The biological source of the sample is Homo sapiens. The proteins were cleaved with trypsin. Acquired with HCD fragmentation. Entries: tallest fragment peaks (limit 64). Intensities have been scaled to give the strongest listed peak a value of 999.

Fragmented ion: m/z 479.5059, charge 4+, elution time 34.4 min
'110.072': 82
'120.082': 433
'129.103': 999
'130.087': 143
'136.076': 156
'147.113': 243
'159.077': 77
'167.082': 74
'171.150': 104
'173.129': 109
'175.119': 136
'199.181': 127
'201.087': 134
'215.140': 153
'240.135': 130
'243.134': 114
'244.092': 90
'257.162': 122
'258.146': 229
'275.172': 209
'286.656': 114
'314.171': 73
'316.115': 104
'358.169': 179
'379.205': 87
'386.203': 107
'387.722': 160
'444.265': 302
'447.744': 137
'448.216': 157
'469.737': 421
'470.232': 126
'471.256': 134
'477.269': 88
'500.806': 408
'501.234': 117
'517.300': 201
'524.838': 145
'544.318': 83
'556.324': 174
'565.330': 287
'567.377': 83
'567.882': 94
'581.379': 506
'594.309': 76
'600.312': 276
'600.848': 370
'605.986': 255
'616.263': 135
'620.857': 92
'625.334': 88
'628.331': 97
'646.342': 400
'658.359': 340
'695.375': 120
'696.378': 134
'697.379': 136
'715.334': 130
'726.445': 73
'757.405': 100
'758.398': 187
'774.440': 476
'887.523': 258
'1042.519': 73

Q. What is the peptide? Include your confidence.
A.
1. VKENEN[Deamidated]AELLKELEQK | 99%

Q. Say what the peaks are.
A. 129.103 (y1-H2O), 774.440 (y6), 500.806 (y8++), 646.342 (y5), 600.848 (y10++), 658.359 (y11++), 444.265 (y7++), 565.330 (y9++), 887.523 (y7), 605.986 (y15+++), 147.113 (y1), 258.146 (y2-NH3), 275.172 (y2), 517.300 (y4), 358.169 (b6++), 556.324 (y9-H2O++), 387.722 (y6++), 215.140 (internal EL-CO), 130.087 (y1-NH3), 201.087 (internal AE), 471.256 (b4), 715.334 (b6), 257.162 (y2-H2O), 501.234 (internal KENE), 243.134 (internal EL), 386.203 (y3-H2O), 316.115 (internal EN[Deamidated]A), 757.405 (y6-NH3), 628.331 (y5-H2O), 244.092 (internal EN), 379.205 (y6-NH3++), 314.171 (internal AEL)

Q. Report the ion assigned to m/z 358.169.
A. Identity of m/z 358.169: b6++ - the first 6 residues (VKENEN), charge 2+.

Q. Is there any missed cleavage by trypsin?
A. 2 in total, after K2 and K11.